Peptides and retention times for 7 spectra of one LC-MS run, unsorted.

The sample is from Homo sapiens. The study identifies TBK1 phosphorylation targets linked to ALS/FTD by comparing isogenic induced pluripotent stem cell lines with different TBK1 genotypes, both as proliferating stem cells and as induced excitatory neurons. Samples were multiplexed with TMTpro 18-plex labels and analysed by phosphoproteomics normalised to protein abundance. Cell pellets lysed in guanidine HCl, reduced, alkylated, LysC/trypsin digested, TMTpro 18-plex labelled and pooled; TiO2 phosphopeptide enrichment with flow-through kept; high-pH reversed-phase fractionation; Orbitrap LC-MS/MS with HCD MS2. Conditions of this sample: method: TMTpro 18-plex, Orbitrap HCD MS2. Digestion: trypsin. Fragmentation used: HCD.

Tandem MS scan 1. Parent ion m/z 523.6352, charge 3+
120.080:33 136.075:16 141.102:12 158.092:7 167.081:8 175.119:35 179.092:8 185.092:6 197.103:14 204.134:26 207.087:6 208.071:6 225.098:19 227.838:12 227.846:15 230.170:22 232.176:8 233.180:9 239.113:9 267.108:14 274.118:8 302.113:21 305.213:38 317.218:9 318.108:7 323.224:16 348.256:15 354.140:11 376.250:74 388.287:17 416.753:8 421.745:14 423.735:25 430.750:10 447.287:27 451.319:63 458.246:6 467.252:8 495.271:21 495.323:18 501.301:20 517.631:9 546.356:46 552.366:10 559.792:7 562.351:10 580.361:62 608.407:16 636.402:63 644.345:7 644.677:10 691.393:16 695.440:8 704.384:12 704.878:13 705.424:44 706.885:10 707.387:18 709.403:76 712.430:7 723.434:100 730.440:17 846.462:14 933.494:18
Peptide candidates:
1. [+304.2071]-AFISHEEK[+304.2071] - 99%
Assigned peaks: b4 = 723.434, y3 = 709.403, b1 = 376.250, b3 = 636.402, y1 = 451.319, y2 = 580.361, b4-H2O = 705.424, intact tag = 305.213, immonium F = 120.080, y4++ = 423.735, b6++ = 495.271, internal-SH = 225.098, a2 = 495.323, y5 = 933.494, y3-H2O = 691.393, a3 = 608.407, a1 = 348.256, b5-H2O++ = 421.745, internal-SH-CO = 197.103, y4 = 846.462, internal-HE = 267.108, internal-SHE = 354.140, b5++ = 430.750, y2-H2O = 562.351, p-H2O+++ = 517.631, internal-HE-CO = 239.113, y5++ = 467.252, a4 = 695.440, b7++ = 559.792, internal-SH-H2O = 207.087, y5-H2O++ = 458.246
Elution time: 104.7 minutes

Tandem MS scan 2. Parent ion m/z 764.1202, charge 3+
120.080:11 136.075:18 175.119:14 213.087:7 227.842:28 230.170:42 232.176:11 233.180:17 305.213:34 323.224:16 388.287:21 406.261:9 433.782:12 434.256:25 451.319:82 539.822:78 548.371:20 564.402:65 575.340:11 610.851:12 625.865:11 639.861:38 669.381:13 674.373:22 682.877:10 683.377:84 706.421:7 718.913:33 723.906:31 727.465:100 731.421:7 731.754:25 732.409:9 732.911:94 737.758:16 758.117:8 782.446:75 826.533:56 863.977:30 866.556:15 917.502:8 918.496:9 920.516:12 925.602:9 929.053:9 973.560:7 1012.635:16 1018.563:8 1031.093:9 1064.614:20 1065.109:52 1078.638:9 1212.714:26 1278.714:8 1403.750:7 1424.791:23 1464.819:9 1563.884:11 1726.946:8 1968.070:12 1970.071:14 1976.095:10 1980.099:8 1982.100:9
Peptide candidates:
1. [+304.2071]-EK[+304.2071]PDAESVVYLK[+304.2071] - 99%
Assigned peaks: y3 = 727.465, b8++ = 732.911, b7++ = 683.377, y1 = 451.319, b4++ = 539.822, b9++ = 782.446, y2 = 564.402, y4 = 826.533, b6++ = 639.861, intact tag = 305.213, b8-H2O++ = 723.906, b10++ = 863.977, y8 = 1212.714, b1 = 434.256, y10 = 1424.791, b7-H2O++ = 674.373, immonium Y = 136.075, y6 = 1012.635, b2 = 866.556, b11++ = 920.516, b2++ = 433.782, b9 = 1563.884, b5++ = 575.340, y5 = 925.602, a1 = 406.261, b8 = 1464.819, y11++ = 929.053, b4 = 1078.638, b10 = 1726.946, p-H2O+++ = 758.117, b6 = 1278.714, internal-PD = 213.087
Elution time: 141.5 minutes

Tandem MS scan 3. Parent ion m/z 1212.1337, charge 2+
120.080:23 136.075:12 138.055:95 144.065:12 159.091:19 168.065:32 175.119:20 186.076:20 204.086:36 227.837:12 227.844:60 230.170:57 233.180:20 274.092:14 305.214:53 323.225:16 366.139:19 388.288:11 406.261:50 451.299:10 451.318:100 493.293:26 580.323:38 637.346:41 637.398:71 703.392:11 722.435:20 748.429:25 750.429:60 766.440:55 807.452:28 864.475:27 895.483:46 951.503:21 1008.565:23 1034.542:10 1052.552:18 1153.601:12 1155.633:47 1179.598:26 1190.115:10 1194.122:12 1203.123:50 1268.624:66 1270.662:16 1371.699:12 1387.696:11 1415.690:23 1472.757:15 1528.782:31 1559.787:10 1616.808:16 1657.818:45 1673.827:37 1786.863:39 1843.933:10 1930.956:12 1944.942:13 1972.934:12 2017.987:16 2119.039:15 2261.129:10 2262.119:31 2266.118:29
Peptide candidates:
1. [+304.2071]-TSSGLGGSTTDFLEEWK[+304.2071] - 99%
Assigned peaks: y1 = 451.318, y2 = 637.398, b11 = 1268.624, b5 = 750.429, y3 = 766.440, intact tag = 305.214, b1 = 406.261, p-H2O++ = 1203.123, y6 = 1155.633, y4 = 895.483, b14 = 1657.818, b4 = 637.346, b15 = 1786.863, b3 = 580.323, y12 = 1673.827, b13 = 1528.782, b6 = 807.452, b7 = 864.475, b2 = 493.293, y3-H2O = 748.429, b12 = 1415.690, y5 = 1008.565, immonium F = 120.080, b8 = 951.503, a5 = 722.435, immonium W = 159.091, b9 = 1052.552, y16 = 2017.987, y7 = 1270.662, y11 = 1616.808, y9 = 1472.757, a16 = 1944.942, b10 = 1153.601, b16 = 1972.934, y8 = 1371.699, y15 = 1930.956, a12 = 1387.696, y10 = 1559.787, y14 = 1843.933, b9-H2O = 1034.542
Elution time: 188.8 minutes

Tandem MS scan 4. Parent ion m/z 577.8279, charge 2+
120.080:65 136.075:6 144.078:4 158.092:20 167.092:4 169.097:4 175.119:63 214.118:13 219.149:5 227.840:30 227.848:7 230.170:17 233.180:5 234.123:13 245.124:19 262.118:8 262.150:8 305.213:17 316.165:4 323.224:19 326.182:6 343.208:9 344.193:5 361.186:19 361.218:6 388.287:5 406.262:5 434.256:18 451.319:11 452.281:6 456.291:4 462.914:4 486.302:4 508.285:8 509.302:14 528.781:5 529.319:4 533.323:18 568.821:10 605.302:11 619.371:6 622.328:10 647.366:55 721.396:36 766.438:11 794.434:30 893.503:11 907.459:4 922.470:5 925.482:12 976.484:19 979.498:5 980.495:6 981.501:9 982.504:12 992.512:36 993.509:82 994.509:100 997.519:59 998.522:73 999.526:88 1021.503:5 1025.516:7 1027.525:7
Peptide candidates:
1. [+304.2071]-EVNFVSR - 99%
Assigned peaks: immonium F = 120.080, y1 = 175.119, b3 = 647.366, y6 = 721.396, b4 = 794.434, y1-NH3 = 158.092, y2-NH3 = 245.124, internal-VNF = 361.186, b1 = 434.256, b2 = 533.323, intact tag = 305.213, b5 = 893.503, a4 = 766.438, y5-NH3 = 605.302, p-H2O++ = 568.821, y5 = 622.328, y3-H2O = 343.208, y4 = 508.285, y2 = 262.150, y3 = 361.218, a3 = 619.371, y3-NH3 = 344.193, a1 = 406.262
Elution time: 114.0 minutes

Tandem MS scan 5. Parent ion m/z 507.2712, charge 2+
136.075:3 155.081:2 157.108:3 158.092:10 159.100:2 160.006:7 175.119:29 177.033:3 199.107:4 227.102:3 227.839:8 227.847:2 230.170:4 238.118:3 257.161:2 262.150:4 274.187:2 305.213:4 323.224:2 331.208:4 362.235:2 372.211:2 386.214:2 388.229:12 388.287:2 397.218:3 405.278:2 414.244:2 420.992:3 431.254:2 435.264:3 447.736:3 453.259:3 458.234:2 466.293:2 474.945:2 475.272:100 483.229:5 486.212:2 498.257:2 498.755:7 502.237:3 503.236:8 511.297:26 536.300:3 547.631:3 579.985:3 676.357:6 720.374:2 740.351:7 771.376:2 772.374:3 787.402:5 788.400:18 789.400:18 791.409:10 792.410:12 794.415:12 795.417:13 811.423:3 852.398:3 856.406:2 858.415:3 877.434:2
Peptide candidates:
1. [+304.2071]-GSSM[+15.9949]GVR - 99%
Assigned peaks: p-CH4SO++ = 475.272, y1 = 175.119, y1-NH3 = 158.092, p-NH3++ = 498.755, b5 = 740.351, b5-CH4SO = 676.357, intact tag = 305.213, y3 = 331.208, b3 = 536.300, y1-H2O = 157.108, y2-NH3 = 257.161, b1 = 362.235, y4-CH4SO = 414.244, y2 = 274.187, b2-H2O = 431.254
Elution time: 58.9 minutes

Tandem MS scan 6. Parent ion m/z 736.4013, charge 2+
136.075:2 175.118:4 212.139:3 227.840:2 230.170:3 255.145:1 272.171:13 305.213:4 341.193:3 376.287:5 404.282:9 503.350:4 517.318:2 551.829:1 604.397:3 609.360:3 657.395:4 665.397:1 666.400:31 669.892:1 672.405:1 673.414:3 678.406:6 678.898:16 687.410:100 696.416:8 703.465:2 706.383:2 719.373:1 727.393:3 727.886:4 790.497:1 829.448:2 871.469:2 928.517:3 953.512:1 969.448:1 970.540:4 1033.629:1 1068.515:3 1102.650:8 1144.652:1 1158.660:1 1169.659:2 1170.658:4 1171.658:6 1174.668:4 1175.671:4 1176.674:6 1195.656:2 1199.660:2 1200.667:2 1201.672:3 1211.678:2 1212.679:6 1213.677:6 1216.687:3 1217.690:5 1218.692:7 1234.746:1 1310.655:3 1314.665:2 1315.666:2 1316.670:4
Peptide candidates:
1. [+304.2071]-VVTVSSRS[+79.9663]PR - 99%
Assigned peaks: p-H3PO4++ = 687.410, y2 = 272.171, b1 = 404.282, b8-H3PO4 = 1102.650, a1 = 376.287, b2 = 503.350, y9-H3PO4 = 970.540, intact tag = 305.213, y1 = 175.118, p-NH3++ = 727.886, y3-H3PO4 = 341.193, b3 = 604.397, y9 = 1068.515, p-H2O++ = 727.393, b4 = 703.465, y8-H3PO4 = 871.469, b7++ = 517.318, b7 = 1033.629, y8 = 969.448, b5 = 790.497, b8-H3PO4++ = 551.829, y2-NH3 = 255.145
Elution time: 94.4 minutes

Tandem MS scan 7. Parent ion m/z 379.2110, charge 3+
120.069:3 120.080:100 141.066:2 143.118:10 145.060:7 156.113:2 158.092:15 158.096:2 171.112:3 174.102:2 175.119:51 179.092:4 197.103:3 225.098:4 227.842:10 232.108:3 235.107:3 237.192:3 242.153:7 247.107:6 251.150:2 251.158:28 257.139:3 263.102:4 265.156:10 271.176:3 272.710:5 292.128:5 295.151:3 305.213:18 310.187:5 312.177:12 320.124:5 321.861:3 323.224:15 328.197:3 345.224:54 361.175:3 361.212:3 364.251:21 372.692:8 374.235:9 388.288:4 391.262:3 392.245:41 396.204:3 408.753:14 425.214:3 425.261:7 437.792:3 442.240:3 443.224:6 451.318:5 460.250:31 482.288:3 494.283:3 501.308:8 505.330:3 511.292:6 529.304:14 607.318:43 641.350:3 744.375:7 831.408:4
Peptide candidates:
1. [+304.2071]-SHFDGIR - 99%
Assigned peaks: immonium F = 120.080, y3 = 345.224, y1 = 175.119, y5 = 607.318, b1 = 392.245, y4 = 460.250, a1 = 364.251, intact tag = 305.213, y1-NH3 = 158.092, b2 = 529.304, b2++ = 265.156, internal-GI-CO = 143.118, y6++ = 372.692, a2 = 501.308, y6 = 744.375, b2-H2O = 511.292, y4-NH3 = 443.224, internal-FDG = 320.124, internal-FD = 263.102, y3-NH3 = 328.197, internal-FD-CO = 235.107, y4-H2O = 442.240, internal-GI = 171.112, y2-NH3 = 271.176, b4++ = 396.204
Elution time: 84.6 minutes